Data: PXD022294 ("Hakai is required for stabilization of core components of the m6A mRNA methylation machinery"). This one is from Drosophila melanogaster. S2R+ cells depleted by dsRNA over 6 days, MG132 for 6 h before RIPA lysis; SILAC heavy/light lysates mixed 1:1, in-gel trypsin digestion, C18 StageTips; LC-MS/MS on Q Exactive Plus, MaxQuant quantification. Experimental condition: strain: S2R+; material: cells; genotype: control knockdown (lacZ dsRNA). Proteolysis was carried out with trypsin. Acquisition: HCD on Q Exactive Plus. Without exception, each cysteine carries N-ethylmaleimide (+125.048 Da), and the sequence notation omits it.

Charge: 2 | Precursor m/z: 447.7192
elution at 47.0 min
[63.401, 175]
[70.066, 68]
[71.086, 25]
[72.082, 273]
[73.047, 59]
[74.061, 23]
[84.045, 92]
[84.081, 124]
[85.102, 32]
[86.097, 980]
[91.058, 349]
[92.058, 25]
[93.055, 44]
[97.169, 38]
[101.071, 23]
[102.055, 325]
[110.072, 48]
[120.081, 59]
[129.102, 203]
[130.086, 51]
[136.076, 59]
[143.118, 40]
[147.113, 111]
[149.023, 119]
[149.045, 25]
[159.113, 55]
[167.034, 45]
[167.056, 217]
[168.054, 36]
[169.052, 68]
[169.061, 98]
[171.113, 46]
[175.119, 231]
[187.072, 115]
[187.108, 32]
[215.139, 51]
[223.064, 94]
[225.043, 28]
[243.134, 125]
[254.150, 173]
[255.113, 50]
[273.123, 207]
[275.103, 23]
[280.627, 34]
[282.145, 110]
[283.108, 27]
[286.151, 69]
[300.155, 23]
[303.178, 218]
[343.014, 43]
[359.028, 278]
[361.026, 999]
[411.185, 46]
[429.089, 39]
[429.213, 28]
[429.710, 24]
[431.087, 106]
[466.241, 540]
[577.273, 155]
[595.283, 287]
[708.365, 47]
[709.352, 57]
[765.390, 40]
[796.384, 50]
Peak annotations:
ion	m/z
y1 +R	175.119
y2 +Q	303.178
y3 +Y	466.241
y4 +E	595.283
y5 +L	708.365
y6 +G	765.390
b2 +EG	187.072
b3 +L	300.155
y2-17	286.151
y4-18	577.273
b2-18	169.061
b3-18	282.145
b4-18	411.185
a1	102.055
internal GL-28	143.118
internal GL	171.113
internal LE-28	215.139
internal LE	243.134
imm. E-18	84.045
imm. L/I	86.097
imm. Q	101.071
imm. Y	136.076
Match: EGLEYQR
Conf.: confident, 99%
Bonds covered: 6 of 6; Taxon: Drosophila melanogaster